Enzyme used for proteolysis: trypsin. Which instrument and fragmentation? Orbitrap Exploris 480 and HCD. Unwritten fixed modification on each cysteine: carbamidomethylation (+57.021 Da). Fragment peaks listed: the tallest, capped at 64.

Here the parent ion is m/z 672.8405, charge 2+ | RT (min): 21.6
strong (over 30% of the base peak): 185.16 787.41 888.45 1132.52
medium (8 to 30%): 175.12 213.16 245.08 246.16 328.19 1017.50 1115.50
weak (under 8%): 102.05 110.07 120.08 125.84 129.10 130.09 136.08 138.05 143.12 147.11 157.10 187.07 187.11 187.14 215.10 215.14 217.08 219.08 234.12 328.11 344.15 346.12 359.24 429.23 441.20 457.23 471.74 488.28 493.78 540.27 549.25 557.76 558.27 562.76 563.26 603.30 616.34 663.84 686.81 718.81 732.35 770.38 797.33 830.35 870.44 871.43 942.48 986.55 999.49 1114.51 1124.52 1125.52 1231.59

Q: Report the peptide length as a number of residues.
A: It has 12 residues.

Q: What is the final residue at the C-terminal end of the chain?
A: That is arginine (R).

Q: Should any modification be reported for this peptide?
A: No, there is none to report.

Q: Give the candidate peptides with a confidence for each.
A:
  LVDETNGQELAR | very strong, 99%

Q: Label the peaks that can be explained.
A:
102.05 → Imm-E
175.12 → y1
185.16 → a2
187.11 → internal-VD-CO
213.16 → b2
215.10 → internal-VD
217.08 → internal-DE-CO
245.08 → internal-DE
246.16 → y2
328.11 → internal-DET-H2O
328.19 → b3
344.15 → internal-VDE
346.12 → internal-DET
359.24 → y3
429.23 → a4
457.23 → b4
488.28 → y4
557.76 → y10-H2O(2+)
616.34 → y5
663.84 → prec-H2O(2+)
770.38 → y7-NH3
787.41 → y7
870.44 → y8-H2O
871.43 → y8-NH3
888.45 → y8
999.49 → y9-H2O
1017.50 → y9
1114.51 → y10-H2O
1115.50 → y10-NH3
1132.52 → y10
1231.59 → y11

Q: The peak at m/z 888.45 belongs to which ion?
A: That peak, m/z 888.45, is y8: the last 8 residues (TNGQELAR), charge 1+.

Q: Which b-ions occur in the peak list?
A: b2, b3 and b4.

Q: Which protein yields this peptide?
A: Export associated protein (C0Q91_25720, A0A2A2UCK8, Streptomyces albidoflavus), residues 132 to 143.

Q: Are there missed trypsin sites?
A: Missed cleavages: none.